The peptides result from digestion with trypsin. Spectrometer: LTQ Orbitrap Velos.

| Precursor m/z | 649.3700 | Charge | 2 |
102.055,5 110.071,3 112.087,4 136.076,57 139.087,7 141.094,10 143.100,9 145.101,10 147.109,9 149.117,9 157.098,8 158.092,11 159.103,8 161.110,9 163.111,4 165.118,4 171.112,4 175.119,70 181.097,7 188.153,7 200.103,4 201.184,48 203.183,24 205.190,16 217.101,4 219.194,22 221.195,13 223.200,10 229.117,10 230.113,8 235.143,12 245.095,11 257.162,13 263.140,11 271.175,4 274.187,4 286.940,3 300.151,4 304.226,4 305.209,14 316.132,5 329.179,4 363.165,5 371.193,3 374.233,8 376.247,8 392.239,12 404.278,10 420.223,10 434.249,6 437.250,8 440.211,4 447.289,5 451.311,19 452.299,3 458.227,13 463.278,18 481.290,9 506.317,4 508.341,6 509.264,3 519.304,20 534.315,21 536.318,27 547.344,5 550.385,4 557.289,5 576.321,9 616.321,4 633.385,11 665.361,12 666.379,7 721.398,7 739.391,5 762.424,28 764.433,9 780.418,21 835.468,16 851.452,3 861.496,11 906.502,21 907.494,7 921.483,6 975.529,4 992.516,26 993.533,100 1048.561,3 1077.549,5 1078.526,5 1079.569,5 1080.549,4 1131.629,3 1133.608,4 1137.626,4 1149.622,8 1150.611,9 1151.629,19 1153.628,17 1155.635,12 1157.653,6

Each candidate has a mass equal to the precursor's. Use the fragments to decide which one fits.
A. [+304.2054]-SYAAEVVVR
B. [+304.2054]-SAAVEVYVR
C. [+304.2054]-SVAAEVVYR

B

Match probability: 0.99
Peaks accounted for:
  175.119 y1
  274.187 y2
  437.250 y3
  536.318 y4
  665.361 y5
  764.433 y6
  835.468 y7
  906.502 y8
  392.239 b1
  463.278 b2
  534.315 b3
  633.385 b4
  762.424 b5
  861.496 b6
  158.092 y1-NH3
  257.162 y2-NH3
  420.223 y3-NH3
  506.317 a3
  371.193 internal AAVE
  102.055 imm. E
  112.087 imm. R-NH3
  136.076 imm. Y